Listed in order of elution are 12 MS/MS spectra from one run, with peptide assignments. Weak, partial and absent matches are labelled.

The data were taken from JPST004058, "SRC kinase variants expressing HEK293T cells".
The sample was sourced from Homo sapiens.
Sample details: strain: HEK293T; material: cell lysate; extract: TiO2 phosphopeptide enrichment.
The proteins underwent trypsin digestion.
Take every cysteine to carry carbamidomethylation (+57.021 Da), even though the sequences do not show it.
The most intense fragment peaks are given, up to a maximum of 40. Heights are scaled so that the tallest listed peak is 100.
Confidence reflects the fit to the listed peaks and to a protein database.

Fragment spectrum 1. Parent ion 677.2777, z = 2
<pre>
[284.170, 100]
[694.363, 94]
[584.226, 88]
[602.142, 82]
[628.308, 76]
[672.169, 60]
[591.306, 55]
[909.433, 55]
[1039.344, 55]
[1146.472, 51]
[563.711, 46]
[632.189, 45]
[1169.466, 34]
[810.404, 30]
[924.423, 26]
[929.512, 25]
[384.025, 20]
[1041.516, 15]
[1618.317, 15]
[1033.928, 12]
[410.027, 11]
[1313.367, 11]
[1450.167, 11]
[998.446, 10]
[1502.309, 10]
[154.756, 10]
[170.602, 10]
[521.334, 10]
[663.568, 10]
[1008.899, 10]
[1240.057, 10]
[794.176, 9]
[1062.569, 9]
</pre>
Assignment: SVY(ph)DDQPNAHK
Confidence: 0.80
Other candidates: S(ph)VYDDQPNAHK, probability 0.10
The peaks do not settle the modification site.
Assigned peaks (top candidate): 284.170 y2 | 694.363 y6 | 584.226 y9^2 | 924.423 y8

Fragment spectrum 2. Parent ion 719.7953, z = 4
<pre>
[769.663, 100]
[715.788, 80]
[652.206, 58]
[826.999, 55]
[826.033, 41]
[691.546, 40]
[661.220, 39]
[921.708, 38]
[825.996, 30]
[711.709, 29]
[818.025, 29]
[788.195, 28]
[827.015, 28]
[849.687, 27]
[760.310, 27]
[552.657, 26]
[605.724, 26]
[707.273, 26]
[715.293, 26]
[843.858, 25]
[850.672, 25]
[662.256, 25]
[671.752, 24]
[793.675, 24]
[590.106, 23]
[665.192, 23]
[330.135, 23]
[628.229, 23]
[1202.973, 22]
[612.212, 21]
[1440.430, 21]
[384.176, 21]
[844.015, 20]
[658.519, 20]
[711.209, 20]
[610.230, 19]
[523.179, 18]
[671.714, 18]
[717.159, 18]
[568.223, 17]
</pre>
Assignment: NNTAAETEDDES(ph)DGEDRGGGTSGSLRR
Confidence: 0.30
Other candidates: NNTAAETEDDESDGEDRGGGTSGS(ph)LRR, probability 0.10; NNTAAETEDDESDGEDRGGGTS(ph)GSLRR, probability 0.10; NNTAAETEDDESDGEDRGGGT(ph)SGSLRR, probability 0.05
The peaks do not settle the modification site.
Assigned peaks (top candidate): 825.996 y23^3 | 715.293 precursor-H2O^4 | 843.858 y16^2 | 330.135 b3 | 1202.973 y22^2

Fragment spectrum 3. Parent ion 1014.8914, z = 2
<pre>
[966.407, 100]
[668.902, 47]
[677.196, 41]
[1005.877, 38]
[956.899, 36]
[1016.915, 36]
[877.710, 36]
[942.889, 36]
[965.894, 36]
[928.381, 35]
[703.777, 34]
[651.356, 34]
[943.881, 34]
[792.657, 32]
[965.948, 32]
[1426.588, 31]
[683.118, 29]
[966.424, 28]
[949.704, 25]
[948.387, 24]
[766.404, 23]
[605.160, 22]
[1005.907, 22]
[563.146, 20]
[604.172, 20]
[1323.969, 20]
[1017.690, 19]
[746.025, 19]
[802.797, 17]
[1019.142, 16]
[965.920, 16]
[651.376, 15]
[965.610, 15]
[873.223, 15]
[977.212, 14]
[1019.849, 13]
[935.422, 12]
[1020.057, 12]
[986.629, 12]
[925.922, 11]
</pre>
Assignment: GY(ph)TSDSEVYT(ph)DHGRPGK
Confidence: 0.20
Other candidates: GY(ph)TSDS(ph)EVYTDHGRPGK, probability 0.10; GYTS(ph)DSEVYT(ph)DHGRPGK, probability 0.05
The peaks do not settle the modification site.
Assigned peaks (top candidate): 1005.877 precursor-H2O^2 | 965.894 precursor-H3PO4^2 | 766.404 y7 | 604.172 b5 | 651.376 y6

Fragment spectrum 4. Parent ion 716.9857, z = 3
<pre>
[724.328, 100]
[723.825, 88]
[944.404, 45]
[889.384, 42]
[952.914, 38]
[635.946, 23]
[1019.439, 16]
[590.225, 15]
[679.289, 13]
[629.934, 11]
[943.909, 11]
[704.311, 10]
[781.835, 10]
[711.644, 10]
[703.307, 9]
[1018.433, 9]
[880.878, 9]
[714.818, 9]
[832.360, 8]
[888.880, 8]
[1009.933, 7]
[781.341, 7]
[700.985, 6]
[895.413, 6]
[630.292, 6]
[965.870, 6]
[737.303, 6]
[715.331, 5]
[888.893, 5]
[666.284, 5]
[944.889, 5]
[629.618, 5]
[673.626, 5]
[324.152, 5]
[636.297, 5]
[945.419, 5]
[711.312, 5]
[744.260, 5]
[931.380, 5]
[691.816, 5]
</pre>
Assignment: IMQNTDPHSQEY(ph)VEHLK
Confidence: 0.90
Assigned peaks: 724.328 y11^2+i | 723.825 y11^2 | 944.404 y15-NH3^2 | 952.914 y15^2 | 679.289 y16^3 | 943.909 y15-H2O^2 | 711.644 precursor-NH3^3+i | 703.307 b6 | 1018.433 y16^2 | 714.818 y11-H2O^2 | 888.880 y14^2 | 781.341 y12^2 | 711.312 precursor-NH3^3

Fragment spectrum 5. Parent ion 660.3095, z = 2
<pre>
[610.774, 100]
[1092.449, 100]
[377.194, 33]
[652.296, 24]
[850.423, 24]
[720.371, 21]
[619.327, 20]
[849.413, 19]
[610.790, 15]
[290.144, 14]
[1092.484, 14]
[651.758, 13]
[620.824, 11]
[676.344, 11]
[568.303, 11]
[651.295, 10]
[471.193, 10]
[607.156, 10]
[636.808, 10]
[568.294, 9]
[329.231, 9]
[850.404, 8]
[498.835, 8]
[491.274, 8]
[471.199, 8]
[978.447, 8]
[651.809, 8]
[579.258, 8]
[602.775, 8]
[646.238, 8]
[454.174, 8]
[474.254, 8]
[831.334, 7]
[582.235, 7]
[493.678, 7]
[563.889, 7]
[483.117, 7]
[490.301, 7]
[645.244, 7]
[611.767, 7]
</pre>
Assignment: VKY(ph)ETELAMR
Confidence: 0.99
Assigned peaks: 610.774 y9^2 | 1092.449 y8 | 377.194 y3 | 720.371 y6 | 619.327 y5 | 849.413 y7 | 651.295 precursor-H2O^2 | 471.199 b3 | 454.174 b3-NH3 | 582.235 b4-H2O

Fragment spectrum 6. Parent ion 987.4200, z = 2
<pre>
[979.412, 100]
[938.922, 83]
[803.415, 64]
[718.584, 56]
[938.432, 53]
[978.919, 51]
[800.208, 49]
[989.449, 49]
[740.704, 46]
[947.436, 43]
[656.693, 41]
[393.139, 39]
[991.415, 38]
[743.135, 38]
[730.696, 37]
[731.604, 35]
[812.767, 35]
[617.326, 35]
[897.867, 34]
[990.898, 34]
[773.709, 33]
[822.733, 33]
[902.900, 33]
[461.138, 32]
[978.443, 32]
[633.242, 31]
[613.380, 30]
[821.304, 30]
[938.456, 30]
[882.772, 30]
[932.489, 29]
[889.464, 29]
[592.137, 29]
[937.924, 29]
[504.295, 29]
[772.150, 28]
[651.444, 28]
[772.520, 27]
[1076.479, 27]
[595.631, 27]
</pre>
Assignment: RCSDNT(ph)EVEVSNLENK
Confidence: 0.55
Assigned peaks: 803.415 y7 | 938.432 precursor-H3PO4^2 | 978.919 precursor-NH3^2 | 617.326 y5 | 633.242 b5

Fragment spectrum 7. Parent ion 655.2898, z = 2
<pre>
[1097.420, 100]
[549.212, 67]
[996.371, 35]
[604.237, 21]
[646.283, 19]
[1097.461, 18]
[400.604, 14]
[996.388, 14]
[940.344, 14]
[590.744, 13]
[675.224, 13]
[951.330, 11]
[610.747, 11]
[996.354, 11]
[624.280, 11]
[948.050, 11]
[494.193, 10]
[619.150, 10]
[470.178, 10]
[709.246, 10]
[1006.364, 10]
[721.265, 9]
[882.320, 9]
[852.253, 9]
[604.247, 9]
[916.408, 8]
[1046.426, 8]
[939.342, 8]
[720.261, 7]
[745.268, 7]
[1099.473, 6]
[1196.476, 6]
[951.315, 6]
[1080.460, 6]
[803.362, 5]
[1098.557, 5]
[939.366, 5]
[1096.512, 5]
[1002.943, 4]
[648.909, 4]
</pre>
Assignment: LVTGGYDY(ph)DVK
Confidence: 0.90
Other candidates: LVTGGY(ph)DYDVK, probability 0.05
The peaks do not settle the modification site.
Assigned peaks (top candidate): 1097.420 y9 | 549.212 y9^2 | 996.371 y8 | 604.237 y4 | 646.283 precursor-H2O^2 | 470.178 y7^2 | 882.320 y6 | 939.342 y7 | 1196.476 y10

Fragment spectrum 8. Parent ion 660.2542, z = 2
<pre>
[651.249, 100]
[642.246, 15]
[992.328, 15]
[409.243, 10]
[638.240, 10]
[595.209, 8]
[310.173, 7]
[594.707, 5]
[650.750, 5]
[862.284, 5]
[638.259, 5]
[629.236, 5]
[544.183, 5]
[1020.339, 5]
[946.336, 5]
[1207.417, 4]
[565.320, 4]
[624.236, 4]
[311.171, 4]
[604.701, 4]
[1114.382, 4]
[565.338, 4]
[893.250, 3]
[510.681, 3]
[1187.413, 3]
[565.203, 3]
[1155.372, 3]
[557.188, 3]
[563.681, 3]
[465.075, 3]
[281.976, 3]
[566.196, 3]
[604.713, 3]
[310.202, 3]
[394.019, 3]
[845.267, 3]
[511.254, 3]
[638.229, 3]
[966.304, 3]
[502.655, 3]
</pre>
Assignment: LGEGS(ph)Y(ph)GSVYK
Confidence: 0.60
Other candidates: LGEGSY(ph)GS(ph)VYK, probability 0.15; LGEGS(ph)YGS(ph)VYK, probability 0.10
The peaks do not settle the modification site.
Assigned peaks (top candidate): 651.249 precursor-H2O^2 | 992.328 b9-H2O | 409.243 y3 | 595.209 y10-H2O^2+i | 310.173 y2 | 594.707 y10-H2O^2 | 1020.339 y8 | 893.250 b8-H2O | 510.681 y8^2 | 1155.372 b10-H2O | 566.196 y9-H2O^2

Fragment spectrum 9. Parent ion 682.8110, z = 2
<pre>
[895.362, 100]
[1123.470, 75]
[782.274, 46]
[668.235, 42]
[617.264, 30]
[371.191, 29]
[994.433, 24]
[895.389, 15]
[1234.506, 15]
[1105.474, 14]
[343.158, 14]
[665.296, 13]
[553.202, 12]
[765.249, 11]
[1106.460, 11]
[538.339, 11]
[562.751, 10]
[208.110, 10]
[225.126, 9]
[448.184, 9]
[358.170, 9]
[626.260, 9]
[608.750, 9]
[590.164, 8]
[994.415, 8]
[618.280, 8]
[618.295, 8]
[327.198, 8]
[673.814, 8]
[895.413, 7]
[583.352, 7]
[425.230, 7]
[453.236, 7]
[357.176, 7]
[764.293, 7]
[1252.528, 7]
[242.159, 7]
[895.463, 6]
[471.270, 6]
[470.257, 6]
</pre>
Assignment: LQEVLNDY(ph)YK
Confidence: 0.55
Other candidates: LQEVLNDYY(ph)K, probability 0.40
The peaks do not settle the modification site.
Assigned peaks (top candidate): 895.362 y6 | 1123.470 y8 | 782.274 y5 | 668.235 y4 | 617.264 y9-H2O^2 | 371.191 b3 | 994.433 y7 | 1234.506 y9-NH3 | 1105.474 y8-H2O | 343.158 internal LND | 553.202 y3 | 765.249 y5-NH3 | 1106.460 y8-NH3 | 225.126 b2-NH3 | 448.184 y6^2 | 626.260 y9^2 | 673.814 precursor-H2O^2 | 583.352 b5 | 453.236 b4-NH3 | 357.176 internal QEV | 470.257 b4

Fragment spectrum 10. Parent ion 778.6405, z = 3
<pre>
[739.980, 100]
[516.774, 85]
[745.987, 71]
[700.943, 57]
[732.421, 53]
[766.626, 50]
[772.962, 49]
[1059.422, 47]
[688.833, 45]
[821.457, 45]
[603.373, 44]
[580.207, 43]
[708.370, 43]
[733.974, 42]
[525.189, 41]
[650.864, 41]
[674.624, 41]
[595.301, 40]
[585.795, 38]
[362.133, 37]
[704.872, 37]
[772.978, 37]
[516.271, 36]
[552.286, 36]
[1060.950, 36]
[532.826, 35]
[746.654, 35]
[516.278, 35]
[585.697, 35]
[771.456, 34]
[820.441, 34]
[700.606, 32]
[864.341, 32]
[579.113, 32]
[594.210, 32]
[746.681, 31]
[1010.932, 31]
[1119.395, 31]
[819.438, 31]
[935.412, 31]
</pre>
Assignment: DTYSDRS(ph)GSSS(ph)PDSEITELK
Confidence: 0.15
Other candidates: DTYS(ph)DRSGSSS(ph)PDSEITELK, probability 0.10; DTY(ph)SDRSGSSS(ph)PDSEITELK, probability 0.05; DTYSDRS(ph)GS(ph)SSPDSEITELK, probability 0.05
The peaks do not settle the modification site.
Assigned peaks (top candidate): 745.987 precursor-H3PO4^3 | 732.421 y6 | 772.962 precursor-NH3^3 | 1059.422 y18^2 | 603.373 y5 | 525.189 b9^2 | 362.133 b3-H2O | 516.271 y9^2 | 1060.950 y19-H3PO4^2 | 864.341 b8-H3PO4 | 819.438 y7

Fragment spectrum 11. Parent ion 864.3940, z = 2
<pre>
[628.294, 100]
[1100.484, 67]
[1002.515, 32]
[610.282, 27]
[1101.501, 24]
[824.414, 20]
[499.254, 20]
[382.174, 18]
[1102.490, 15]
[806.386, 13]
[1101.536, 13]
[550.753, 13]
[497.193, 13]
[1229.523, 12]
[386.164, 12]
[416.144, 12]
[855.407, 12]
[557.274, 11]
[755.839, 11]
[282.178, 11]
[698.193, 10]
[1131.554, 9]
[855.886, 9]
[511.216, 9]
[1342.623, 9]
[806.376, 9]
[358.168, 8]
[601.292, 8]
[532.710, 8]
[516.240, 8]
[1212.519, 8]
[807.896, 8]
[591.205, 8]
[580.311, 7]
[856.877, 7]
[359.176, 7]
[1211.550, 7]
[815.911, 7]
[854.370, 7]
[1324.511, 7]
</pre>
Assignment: GGGDVLEPVSSDSLS(ph)TK
Confidence: 0.25
Other candidates: GGGDVLEPVSS(ph)DSLSTK, probability 0.20; GGGDVLEPVSSDS(ph)LSTK, probability 0.20; GGGDVLEPVS(ph)SDSLSTK, probability 0.10
The peaks do not settle the modification site.
Assigned peaks (top candidate): 628.294 b7 | 1100.484 y10 | 1002.515 y10-H3PO4 | 610.282 b7-H2O | 824.414 b9 | 499.254 b6 | 806.386 y8-H3PO4 | 550.753 y10^2 | 1229.523 y11 | 386.164 b5 | 1131.554 y11-H3PO4 | 855.886 precursor-NH3^2 | 511.216 y4-NH3 | 1342.623 y12 | 1212.519 y11-NH3

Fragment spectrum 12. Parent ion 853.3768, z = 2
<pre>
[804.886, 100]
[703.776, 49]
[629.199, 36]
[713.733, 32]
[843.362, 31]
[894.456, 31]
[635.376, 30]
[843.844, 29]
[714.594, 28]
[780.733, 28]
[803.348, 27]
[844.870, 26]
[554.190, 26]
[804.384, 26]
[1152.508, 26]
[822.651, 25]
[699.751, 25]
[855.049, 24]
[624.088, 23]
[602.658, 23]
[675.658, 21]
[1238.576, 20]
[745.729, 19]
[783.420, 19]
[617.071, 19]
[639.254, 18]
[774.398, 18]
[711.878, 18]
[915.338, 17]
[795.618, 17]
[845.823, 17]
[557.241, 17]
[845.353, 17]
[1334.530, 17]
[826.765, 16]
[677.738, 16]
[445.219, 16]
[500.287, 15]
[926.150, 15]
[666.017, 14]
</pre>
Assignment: RNSSEAS(ph)SGDFLDLK
Confidence: 0.30
Other candidates: RNSS(ph)EASSGDFLDLK, probability 0.15; RNS(ph)SEASSGDFLDLK, probability 0.10
The peaks do not settle the modification site.
Assigned peaks (top candidate): 894.456 y8 | 635.376 y5 | 844.870 precursor-NH3^2 | 804.384 precursor-H3PO4^2 | 557.241 b5-NH3 | 445.219 b4